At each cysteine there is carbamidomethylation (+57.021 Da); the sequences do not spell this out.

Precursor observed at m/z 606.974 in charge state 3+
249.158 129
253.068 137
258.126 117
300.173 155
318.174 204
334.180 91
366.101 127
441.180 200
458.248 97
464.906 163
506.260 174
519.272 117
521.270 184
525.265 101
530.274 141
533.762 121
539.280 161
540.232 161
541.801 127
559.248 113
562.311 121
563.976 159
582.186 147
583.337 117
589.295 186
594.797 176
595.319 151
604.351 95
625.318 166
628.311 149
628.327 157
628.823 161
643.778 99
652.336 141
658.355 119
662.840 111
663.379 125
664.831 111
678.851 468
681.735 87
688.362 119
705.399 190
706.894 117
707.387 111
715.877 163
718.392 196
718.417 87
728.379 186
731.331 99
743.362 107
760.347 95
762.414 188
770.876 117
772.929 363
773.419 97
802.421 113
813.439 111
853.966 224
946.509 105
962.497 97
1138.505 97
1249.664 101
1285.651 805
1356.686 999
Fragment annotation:
* 318.174 = y_5++
* 521.270 = y_8++
* 594.797 = y_9++
* 1356.686 = y_11+
* 678.851 = y_11++
* 728.379 = y_12++
Leading candidate: FTDVPAFYN(+0.98)KPDYIK
Certainty: 35%
Alternative assignments: something unlisted 65%
Observed mass: 1817.900 Da

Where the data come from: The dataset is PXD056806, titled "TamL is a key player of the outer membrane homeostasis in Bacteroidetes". In terms of species, the sample is from Flavobacterium johnsoniae. Conditions of this sample: medium: CYE medium. Digestion: trypsin. The mass spectrometer was timsTOF Pro.